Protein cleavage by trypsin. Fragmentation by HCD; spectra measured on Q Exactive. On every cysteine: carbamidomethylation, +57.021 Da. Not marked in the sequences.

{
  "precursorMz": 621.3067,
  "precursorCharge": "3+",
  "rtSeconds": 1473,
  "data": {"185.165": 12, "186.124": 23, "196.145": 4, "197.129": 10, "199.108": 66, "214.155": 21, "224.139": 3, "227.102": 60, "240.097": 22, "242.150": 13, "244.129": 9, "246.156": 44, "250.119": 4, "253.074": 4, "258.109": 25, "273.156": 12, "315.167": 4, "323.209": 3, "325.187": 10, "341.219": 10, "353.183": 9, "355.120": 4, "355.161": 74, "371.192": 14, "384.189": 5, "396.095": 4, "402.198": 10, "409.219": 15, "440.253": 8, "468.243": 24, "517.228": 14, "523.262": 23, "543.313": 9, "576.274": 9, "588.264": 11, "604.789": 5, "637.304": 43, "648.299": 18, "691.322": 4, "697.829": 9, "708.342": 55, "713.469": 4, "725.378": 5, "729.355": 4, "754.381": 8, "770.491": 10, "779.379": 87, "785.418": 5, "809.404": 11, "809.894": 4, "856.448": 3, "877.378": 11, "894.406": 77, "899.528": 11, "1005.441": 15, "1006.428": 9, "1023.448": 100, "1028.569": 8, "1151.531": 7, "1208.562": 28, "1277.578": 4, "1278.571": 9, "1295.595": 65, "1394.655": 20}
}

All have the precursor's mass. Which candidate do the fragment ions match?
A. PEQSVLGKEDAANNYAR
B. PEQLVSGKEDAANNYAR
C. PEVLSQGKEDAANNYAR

Choice B, PEQLVSGKEDAANNYAR. The b and y ion matches total 15 for A, 19 for B and 13 for C.

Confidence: very strong
Fragment ions:
186.12  int(GK)
199.11  a_2
214.16  int(QL-CO)
227.10  b_2
240.10  int(EQ-H2O)
242.15  int(QL)
244.13  int(VSG)
246.16  y_2
258.11  int(EQ)
273.16  int(SGK)
315.17  int(GKE)
341.22  int(QLV)
353.18  int(EQL-H2O)
355.16  b_3
371.19  int(EQL)
402.20  int(SGKE)
409.22  y_3
440.25  a_4
468.24  b_4
523.26  y_4
576.27  y_10++
604.79  y_11++
637.30  y_5
648.30  y_12++
697.83  y_13++
708.34  y_6
754.38  y_14++
779.38  y_7
809.40  y_15-H2O++
809.89  y_15-NH3++
877.38  y_8-NH3
894.41  y_8
1005.44  y_9-H2O
1006.43  y_9-NH3
1023.45  y_9
1208.56  y_11
1277.58  y_12-H2O
1278.57  y_12-NH3
1295.60  y_12
1394.66  y_13